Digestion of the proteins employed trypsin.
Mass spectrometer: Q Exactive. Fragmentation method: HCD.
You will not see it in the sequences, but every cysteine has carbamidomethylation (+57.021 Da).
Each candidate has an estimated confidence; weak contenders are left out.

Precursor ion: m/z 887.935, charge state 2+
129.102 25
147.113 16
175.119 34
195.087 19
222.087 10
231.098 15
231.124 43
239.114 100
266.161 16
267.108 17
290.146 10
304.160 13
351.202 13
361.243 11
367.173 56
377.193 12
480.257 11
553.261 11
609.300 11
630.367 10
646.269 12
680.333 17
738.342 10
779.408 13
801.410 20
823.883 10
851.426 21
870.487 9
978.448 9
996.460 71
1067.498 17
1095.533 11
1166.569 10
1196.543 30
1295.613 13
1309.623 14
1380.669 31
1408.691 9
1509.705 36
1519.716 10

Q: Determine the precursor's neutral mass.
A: (m/z − 1.00728) × 2 = 1773.855 Da.

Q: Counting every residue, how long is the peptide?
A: 17 residues.

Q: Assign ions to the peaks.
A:
- 147.113: y1 +K
- 351.202: y3 +GF
- 553.261: y5 +SD
- 996.460: y10
- 1095.533: y11 +V
- 1166.569: y12 +A
- 1295.613: y13 +E
- 1408.691: y14 +I
- 239.114: b2 +TH
- 367.173: b3 +Q
- 480.257: b4 +I
- 609.300: b5 +E
- 680.333: b6 +A
- 779.408: b7 +V
- 129.102: y1-H2O
- 978.448: y10-H2O
- 1519.716: y15-NH3

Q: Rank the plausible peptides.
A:
#1 THQIEAVPTSSASDGFK 99%